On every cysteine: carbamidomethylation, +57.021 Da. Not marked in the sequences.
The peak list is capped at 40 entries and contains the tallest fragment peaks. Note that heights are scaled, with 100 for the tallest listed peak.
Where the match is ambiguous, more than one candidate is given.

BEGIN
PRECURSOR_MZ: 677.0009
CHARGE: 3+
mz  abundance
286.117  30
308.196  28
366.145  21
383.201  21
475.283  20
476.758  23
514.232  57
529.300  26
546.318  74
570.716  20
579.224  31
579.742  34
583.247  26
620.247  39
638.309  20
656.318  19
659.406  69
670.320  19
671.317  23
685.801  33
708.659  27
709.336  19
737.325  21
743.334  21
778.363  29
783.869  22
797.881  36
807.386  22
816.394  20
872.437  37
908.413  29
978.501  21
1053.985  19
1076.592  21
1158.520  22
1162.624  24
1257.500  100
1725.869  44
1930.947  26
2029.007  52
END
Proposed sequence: [Delta:H(2)C(2)]-VCIDSEHSSDTLLATLNK (prob. 40%); anything else (prob. 60%)
Observed mass: 2027.981 Da
Peak annotations:
y4	475.283
y5	546.318
y6	659.406
y11	1162.624
y16²⁺	872.437
b2	286.117
b4	514.232
b11	1257.500
b12²⁺	685.801
y5-NH3	529.300
y15-NH3²⁺	807.386
y16-H2O	1725.869
b5-H2O	583.247
b11-H2O²⁺	620.247
parent-NH3³⁺	671.317

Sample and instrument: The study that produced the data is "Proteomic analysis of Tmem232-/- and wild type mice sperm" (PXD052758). Sample organism: Mus musculus. Sperm lysed in 8 M urea with protease inhibitors, sonicated, BCA-quantified, trypsin-digested, TMT-labelled; UPLC coupled to timsTOF Pro; MaxQuant search against UniProt mouse. Conditions of this sample: material: sperm from caudal epididymis; time: 8 weeks old; multiplexed genotypes: Tmem232 knockout and wild type. The enzyme used for digestion was trypsin. The mass spectrometer used for acquisition was timsTOF Pro. Charge deconvolution was applied to those fragments whose charge was readable.